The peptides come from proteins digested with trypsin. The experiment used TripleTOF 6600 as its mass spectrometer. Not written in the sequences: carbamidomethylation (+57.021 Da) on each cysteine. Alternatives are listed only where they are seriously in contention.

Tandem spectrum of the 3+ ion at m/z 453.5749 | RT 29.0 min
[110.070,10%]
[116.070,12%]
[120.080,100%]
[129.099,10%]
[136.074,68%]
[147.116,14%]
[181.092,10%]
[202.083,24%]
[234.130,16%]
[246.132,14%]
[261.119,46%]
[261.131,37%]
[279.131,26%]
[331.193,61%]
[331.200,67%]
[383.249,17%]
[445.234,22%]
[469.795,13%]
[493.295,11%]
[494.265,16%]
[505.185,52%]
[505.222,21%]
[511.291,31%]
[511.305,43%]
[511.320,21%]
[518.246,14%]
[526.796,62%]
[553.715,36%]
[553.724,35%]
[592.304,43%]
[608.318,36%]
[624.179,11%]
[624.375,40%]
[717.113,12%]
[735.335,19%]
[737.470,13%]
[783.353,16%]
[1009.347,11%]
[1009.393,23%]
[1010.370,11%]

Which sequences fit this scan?
(+42.01)-TYNSNLIQHVK, 0.85

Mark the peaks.
| m/z | ion |
|---|---|
| 136.07 | imm. Y |
| 526.80 | y9²⁺ |
| 511.31 | y4 |
| 624.38 | y5 |
| 608.32 | y10²⁺ |
| 279.13 | a2 |
| 735.34 | b6 |
| 383.25 | y3 |
| 494.27 | y4-NH3 |
| 147.12 | y1 |
| 737.47 | y6 |
| 469.80 | y8²⁺ |
| 116.07 | a1 |
| 493.30 | y4-H2O |
| 110.07 | imm. H |

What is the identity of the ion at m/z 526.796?
m/z 526.796: y9²⁺, the last 9 residues (NSNLIQHVK), charge 2+.

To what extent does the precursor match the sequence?
The theoretical m/z is 453.5736, which gives an error of +2.8 ppm.